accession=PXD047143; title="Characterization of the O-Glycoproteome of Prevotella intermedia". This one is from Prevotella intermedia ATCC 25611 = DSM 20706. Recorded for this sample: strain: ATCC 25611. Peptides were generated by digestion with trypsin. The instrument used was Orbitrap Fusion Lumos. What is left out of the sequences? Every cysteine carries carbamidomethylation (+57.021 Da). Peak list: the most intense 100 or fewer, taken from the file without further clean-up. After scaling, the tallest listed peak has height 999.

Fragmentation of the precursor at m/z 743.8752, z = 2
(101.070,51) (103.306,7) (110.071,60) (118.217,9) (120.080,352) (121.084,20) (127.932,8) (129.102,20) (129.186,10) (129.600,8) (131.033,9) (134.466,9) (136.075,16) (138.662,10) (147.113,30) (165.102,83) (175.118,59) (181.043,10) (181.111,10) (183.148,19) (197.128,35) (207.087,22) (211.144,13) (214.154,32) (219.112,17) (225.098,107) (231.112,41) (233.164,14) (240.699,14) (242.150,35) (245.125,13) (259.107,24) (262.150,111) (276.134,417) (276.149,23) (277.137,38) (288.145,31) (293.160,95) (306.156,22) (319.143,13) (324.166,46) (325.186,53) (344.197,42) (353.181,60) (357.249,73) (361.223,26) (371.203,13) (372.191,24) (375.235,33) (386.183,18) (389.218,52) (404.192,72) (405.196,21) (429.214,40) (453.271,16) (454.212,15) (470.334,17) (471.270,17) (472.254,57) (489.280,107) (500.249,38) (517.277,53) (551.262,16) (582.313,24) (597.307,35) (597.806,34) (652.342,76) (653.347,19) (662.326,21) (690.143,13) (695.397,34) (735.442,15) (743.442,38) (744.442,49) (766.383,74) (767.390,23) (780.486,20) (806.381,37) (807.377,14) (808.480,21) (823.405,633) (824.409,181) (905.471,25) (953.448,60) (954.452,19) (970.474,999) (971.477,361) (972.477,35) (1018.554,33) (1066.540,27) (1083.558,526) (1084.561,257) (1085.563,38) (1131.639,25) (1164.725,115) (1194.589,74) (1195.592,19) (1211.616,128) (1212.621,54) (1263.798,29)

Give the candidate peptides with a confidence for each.
1) GAFQLFGNYNISR (almost certain)

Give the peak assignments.
175.118 y1, 262.150 y2, 375.235 y3, 489.280 y4, 652.342 y5, 766.383 y6, 823.405 y7, 970.474 y8, 1083.558 y9, 1211.616 y10, 276.134 b3, 404.192 b4, 517.277 b5, 245.125 y2-NH3, 471.270 y4-H2O, 472.254 y4-NH3, 806.381 y7-NH3, 953.448 y8-NH3, 1066.540 y9-NH3, 1194.589 y10-NH3, 597.307 y10-H2O++, 386.183 b4-H2O, 500.249 b5-NH3, 101.070 a2, 214.154 internal QL-CO, 219.112 internal AF, 242.150 internal QL, 389.218 internal FQL, 120.080 immonium F, 136.075 immonium Y, 121.084 immonium F 13C, 277.137 b3 13C, 405.196 b4 13C, 597.806 y10-H2O++ 13C, 653.347 y5 13C, 767.390 y6 13C, 807.377 y7-NH3 13C, 824.409 y7 13C, 954.452 y8-NH3 13C, 971.477 y8 13C, 972.477 y8 13C2, 1084.561 y9 13C, 1085.563 y9 13C2, 1195.592 y10-NH3 13C, 1212.621 y10 13C